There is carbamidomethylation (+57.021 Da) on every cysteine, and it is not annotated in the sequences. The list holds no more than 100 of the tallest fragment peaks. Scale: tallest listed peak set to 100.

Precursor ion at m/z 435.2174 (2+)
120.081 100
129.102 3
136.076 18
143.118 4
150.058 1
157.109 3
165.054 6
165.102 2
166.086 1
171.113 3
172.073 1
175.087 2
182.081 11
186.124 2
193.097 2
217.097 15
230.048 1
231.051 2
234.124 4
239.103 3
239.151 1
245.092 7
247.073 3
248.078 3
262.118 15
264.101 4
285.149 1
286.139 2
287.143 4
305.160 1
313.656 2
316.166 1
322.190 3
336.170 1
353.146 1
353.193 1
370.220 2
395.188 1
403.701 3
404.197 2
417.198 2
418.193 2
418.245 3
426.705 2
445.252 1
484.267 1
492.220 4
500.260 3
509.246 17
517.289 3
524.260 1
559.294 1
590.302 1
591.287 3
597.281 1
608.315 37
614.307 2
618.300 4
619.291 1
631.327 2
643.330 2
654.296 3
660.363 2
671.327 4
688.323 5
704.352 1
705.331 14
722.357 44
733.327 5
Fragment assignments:
* 182.08 = y1 +Y
* 239.10 = y2 +G
* 353.15 = y3 +N
* 509.25 = y4 +R
* 608.32 = y5 +V
* 722.36 = y6 +N
* 262.12 = b2 +FN
* 517.29 = b4 +VR
* 631.33 = b5 +N
* 316.17 = b5++
* 492.22 = y4-NH3
* 591.29 = y5-NH3
* 705.33 = y6-NH3
* 245.09 = b2-NH3
* 500.26 = b4-NH3
* 614.31 = b5-NH3
* 671.33 = b6-NH3
* 336.17 = b6-NH3++
* 234.12 = a2
* 426.71 = precursor-NH3++
* 172.07 = int(NG)
* 370.22 = int(NVR)
* 120.08 = imm F
* 136.08 = imm Y
Suggested sequence: FNVRNGY
ID confidence: 0.99
Mods: none; Molecular formula: C39H56N12O11; Calculated monoisotopic mass: 868.4192 Da; Precursor mass error: +1.3 ppm; Matched intensity: 72%; Bonds covered: 6 of 6; Measured neutral mass: 868.420 Da

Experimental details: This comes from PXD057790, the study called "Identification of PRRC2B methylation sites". Taxonomy: Homo sapiens. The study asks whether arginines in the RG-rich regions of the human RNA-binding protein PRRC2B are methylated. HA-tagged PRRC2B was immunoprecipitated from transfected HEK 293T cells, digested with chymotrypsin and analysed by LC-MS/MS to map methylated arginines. Sample conditions: strain: HEK 293T; extract: chymotrypsin digest. The digestion used chymotrypsin. Precursors were fragmented using HCD; instrument: Q Exactive.